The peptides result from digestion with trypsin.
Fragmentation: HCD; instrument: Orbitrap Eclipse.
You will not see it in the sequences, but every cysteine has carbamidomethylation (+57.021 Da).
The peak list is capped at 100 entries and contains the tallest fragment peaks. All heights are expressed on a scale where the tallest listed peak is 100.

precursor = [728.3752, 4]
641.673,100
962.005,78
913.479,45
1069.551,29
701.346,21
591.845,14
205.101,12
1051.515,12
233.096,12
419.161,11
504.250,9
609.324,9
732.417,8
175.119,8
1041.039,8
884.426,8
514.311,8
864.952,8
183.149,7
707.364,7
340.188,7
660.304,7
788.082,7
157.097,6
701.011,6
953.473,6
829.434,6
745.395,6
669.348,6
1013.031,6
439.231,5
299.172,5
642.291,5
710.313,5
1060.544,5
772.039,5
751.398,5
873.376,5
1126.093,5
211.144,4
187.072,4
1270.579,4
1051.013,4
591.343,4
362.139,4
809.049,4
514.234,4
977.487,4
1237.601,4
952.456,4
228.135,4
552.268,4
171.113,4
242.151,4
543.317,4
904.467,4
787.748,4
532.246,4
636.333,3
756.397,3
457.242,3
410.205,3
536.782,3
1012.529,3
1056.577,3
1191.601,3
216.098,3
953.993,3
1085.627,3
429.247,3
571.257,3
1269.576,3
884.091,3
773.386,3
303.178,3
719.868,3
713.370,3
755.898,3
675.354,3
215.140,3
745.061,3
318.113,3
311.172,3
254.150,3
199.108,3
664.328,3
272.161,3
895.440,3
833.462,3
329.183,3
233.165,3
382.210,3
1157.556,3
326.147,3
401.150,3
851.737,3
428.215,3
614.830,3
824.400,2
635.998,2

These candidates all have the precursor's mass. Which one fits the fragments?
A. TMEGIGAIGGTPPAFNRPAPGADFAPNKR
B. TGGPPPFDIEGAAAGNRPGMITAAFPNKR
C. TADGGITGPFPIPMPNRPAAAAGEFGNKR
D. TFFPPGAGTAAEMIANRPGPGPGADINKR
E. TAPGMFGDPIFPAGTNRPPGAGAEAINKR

The answer is A. Per candidate, the matched b and y ions number 23 for A, 5 for B, 3 for C, 1 for D and 2 for E.

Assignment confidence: secure, 98%
Matched peaks:
175.119 → y1
514.311 → y4
732.417 → y6
536.782 → y10^2+
755.898 → y14^2+
829.434 → y15^2+
864.952 → y16^2+
913.479 → y17^2+
609.324 → y17^3+
962.005 → y18^2+
641.673 → y18^3+
1012.529 → y19^2+
675.354 → y19^3+
1041.039 → y20^2+
1069.551 → y21^2+
713.370 → y21^3+
1126.093 → y22^2+
233.096 → b2
362.139 → b3
419.161 → b4
532.246 → b5
660.304 → b7
773.386 → b8
904.467 → y17-H2O^2+
1060.544 → y21-H2O^2+
401.150 → b4-H2O
514.234 → b5-H2O
571.257 → b6-H2O
642.291 → b7-H2O
205.101 → a2
504.250 → a5
745.395 → a8
171.113 → internal-GI
187.072 → internal-EG
199.108 → internal-TP
216.098 → internal-GGT
228.135 → internal-GIG
242.151 → internal-IGA
299.172 → internal-GIGA
318.113 → internal-MEG
329.183 → internal-IGGT
756.397 → y14^2+ 13C
1013.031 → y19^2+ 13C